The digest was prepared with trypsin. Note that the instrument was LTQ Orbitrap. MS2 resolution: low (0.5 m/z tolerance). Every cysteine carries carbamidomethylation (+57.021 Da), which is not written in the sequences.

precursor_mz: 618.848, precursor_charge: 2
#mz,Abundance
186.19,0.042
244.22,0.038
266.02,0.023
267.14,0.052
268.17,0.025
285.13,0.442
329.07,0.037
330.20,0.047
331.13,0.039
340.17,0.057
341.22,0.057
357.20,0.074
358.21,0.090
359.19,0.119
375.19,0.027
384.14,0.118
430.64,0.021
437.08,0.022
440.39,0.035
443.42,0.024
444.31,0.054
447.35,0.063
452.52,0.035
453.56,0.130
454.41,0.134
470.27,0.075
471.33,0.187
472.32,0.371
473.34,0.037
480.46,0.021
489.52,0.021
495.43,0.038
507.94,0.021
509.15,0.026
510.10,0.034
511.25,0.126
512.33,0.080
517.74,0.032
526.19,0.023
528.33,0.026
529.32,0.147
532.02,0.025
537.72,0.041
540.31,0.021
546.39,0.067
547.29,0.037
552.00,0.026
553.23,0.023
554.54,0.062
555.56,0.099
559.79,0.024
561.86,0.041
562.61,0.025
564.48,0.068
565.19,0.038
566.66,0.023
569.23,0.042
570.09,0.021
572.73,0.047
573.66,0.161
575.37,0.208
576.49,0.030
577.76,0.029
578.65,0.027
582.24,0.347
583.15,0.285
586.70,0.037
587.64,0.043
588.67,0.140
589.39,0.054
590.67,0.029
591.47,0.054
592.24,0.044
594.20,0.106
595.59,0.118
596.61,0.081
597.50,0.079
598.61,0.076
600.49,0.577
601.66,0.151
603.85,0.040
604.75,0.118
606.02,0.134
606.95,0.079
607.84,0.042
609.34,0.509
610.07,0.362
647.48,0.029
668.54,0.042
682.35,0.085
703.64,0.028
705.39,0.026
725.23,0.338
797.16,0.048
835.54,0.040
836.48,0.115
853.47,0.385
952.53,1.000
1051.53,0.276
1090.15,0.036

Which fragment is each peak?
725.23,y7
853.47,y8
952.53,y9
1051.53,y10
186.19,b2
285.13,b3
384.14,b4
569.23,b6
682.35,b7
836.48,y8-NH3
267.14,b3-H2O
610.07,p-H2O²⁺
570.09,b6 M+1

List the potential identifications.
NAVVQGIDSSLK[+6.0201]
Posterior probability: 99%

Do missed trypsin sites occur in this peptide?
Zero.

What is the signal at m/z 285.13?
At m/z 285.13: b3, corresponding to the first 3 residues (NAV), charge 1+.

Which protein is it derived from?
Ferric/cupric reductase transmembrane component 1 (FRE1, P32791), residues 663 to 674.

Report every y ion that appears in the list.
y7, y8, y9 and y10.